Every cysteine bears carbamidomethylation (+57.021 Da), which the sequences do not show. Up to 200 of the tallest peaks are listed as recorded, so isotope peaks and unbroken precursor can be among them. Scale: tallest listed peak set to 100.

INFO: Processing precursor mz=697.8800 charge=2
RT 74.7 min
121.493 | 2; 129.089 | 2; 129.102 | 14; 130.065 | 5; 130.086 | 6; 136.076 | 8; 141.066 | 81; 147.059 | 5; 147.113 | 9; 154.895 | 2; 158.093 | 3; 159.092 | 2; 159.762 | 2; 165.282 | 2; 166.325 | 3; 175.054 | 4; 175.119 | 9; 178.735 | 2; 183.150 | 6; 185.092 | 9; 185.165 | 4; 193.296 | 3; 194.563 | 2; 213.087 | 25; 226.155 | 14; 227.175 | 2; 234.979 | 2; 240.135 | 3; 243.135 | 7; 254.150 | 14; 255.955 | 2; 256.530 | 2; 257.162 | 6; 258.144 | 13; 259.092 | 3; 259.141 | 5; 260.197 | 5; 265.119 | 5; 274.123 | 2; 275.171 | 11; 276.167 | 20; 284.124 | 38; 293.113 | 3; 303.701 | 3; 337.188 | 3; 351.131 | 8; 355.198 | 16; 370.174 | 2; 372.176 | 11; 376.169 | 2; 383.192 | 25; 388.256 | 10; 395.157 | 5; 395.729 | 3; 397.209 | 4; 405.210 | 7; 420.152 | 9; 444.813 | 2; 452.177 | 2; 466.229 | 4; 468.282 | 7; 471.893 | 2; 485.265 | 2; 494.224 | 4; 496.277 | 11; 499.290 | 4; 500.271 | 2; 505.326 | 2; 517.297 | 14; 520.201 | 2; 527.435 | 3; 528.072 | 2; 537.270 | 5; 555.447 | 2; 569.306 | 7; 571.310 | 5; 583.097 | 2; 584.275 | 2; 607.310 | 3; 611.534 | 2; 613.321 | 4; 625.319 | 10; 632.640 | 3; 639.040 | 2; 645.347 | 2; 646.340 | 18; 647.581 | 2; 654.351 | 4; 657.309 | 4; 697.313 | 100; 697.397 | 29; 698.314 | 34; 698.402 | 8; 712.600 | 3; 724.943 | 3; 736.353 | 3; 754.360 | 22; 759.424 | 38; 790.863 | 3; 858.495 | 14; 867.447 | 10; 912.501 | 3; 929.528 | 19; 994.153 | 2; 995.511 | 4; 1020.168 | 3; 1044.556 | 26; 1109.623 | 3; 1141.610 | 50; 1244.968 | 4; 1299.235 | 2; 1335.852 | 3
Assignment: [Carbamyl]-PLPDAVLEELQK [0.99]
Mods: carbamylation on the N-terminus | Mass error: +0.1 ppm | Matched intensity: 52% | Cleavages seen: 11 of 11 | Organism: Homo sapiens | Neutral mass: 1393.745 Da | Order not shown by the fragments: none
Annotation:
| m/z | ion |
|---|---|
| 129.102 | y1-H2O |
| 130.086 | y1-NH3 |
| 141.066 | b1 |
| 147.113 | y1 |
| 185.092 | PD-CO internal |
| 213.087 | PD internal |
| 226.155 | a2 |
| 243.135 | LE internal |
| 254.150 | b2 |
| 257.162 | y2-H2O |
| 258.144 | y2-NH3 |
| 259.092 | EE internal |
| 275.171 | y2 |
| 284.124 | PDA internal |
| 372.176 | LEE internal |
| 383.192 | PDAV internal |
| 388.256 | y3 |
| 397.209 | LPDA internal |
| 466.229 | b4 |
| 496.277 | PDAVL internal |
| 499.290 | y4-H2O |
| 500.271 | y4-NH3 |
| 517.297 | y4 |
| 537.270 | b5 |
| 571.310 | y10^2+ |
| 625.319 | PDAVLE internal |
| 646.340 | y5 |
| 759.424 | y6 |
| 858.495 | y7 |
| 912.501 | y8-NH3 |
| 929.528 | y8 |
| 1044.556 | y9 |
| 1141.610 | y10 |

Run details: The sample analysed here came from Homo sapiens. Conditions of this sample: clinical group: histologically normal; time: adult; material: CD4+ T cells; extract: basic reversed-phase peptide fractionation; method: basic reversed-phase fractionation, LTQ Orbitrap Elite; fraction: 09. Protease: trypsin. Fragmentation method: HCD.